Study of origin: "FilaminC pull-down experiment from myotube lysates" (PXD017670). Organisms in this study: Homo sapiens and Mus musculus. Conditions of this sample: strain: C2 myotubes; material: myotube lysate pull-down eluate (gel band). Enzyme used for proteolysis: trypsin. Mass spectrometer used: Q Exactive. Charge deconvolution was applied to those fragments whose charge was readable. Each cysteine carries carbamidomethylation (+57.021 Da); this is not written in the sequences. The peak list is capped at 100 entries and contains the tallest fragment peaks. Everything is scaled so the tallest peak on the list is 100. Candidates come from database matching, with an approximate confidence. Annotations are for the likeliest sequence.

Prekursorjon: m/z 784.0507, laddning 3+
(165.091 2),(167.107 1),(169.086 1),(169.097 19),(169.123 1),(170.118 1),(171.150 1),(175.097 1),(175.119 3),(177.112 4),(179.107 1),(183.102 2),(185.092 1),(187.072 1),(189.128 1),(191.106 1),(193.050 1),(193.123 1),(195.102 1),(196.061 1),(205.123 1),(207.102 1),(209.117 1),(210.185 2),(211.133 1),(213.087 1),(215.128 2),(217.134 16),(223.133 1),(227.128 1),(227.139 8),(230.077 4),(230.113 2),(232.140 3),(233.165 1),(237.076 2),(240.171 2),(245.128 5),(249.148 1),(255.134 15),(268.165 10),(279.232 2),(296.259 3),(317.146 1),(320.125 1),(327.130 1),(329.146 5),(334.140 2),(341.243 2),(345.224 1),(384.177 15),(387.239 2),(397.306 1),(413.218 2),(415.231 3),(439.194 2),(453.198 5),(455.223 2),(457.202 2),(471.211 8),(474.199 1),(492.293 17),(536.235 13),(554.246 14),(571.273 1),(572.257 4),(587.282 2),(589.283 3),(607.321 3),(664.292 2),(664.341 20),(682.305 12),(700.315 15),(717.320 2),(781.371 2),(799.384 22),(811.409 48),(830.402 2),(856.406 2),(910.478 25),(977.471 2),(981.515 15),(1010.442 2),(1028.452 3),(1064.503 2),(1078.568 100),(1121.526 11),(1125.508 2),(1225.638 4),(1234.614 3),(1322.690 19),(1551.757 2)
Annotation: 175.119 -> y1, 232.140 -> y2, 345.224 -> y3, 492.293 -> y4, 607.321 -> y5, 664.341 -> y6, 811.409 -> y7, 910.478 -> y8, 981.515 -> y9, 1078.568 -> y10, 1225.638 -> y11, 1322.690 -> y12, 1551.757 -> y15, 255.134 -> b2, 384.177 -> b3, 471.211 -> b4, 572.257 -> b5, 700.315 -> b6, 799.384 -> b7, 856.406 -> b8, 1028.452 -> b10, 1125.508 -> b11, 453.198 -> b4-18, 554.246 -> b5-18, 682.305 -> b6-18, 781.371 -> b7-18, 1010.442 -> b10-18, 227.139 -> a2, 169.097 -> int PA, 185.092 -> int DP-28, 213.087 -> int DP, 217.134 -> int PF-28, 230.077 -> int GGD, 230.113 -> int TQ, 245.128 -> int PF, 268.165 -> int PAV, 317.146 -> int STQ, 320.125 -> int FGD, 327.130 -> int GGDP, 329.146 -> int VGGD, 413.218 -> int PFPA, 415.231 -> int FPAV, 587.282 -> int PAVFGD
Sequence: (+26)-VEESTQVGGDPFPAVFGDFLGR
P(correct): 90%
PTMs: an acetaldehyde adduct on the N-terminus
Calculated monoisotopic mass: 2349.1277 Da
Intensity explained: 82%
Bond coverage: 19 of 21
Precursor neutral mass: 2349.130 Da
Order taken from the database: V1-E2, G9-D10